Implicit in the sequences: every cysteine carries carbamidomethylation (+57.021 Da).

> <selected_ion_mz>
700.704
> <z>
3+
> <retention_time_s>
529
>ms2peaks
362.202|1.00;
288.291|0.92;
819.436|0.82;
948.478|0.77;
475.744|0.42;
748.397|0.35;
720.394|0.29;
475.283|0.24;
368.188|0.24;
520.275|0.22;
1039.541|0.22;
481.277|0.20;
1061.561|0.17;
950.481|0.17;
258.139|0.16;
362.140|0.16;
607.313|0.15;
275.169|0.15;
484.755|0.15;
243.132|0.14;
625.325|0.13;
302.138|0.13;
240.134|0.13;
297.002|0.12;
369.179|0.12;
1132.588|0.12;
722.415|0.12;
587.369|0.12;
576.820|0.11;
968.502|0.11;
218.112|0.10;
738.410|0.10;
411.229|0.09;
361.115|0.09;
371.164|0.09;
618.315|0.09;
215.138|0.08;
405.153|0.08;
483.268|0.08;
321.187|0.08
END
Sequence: [Delta:H(2)C(2)]-VNQIGSITEAIEACLLSQK
Assignment confidence: more likely than not, 65%
What each peak is:
* 362.202 = y3
* 819.436 = y7
* 948.478 = y8
* 748.397 = y6
* 720.394 = b7-H2O
* 475.283 = y4
* 368.188 = b3
* 1039.541 = b10
* 481.277 = b4
* 1061.561 = y9
* 950.481 = b9-H2O
* 607.313 = b6-H2O
* 275.169 = y2
* 243.132 = internal-IE
* 625.325 = b6
* 240.134 = b2
* 1132.588 = y10
* 968.502 = b9
* 738.410 = b7
* 361.115 = internal-EAC
* 215.138 = internal-IT

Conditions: Species: Plasmodium falciparum 3D7. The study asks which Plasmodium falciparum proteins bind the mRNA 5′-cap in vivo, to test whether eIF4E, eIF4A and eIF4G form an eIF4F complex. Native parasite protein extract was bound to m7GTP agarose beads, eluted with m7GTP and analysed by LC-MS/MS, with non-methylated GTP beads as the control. Native P. falciparum 3D7 protein extract applied to m7GTP agarose (control: GTP agarose) beads, eluted with m7GTP; eluted proteins digested and analysed by LC-MS/MS on a Bruker impact II QTOF. Protease: trypsin. Instrument | impact II.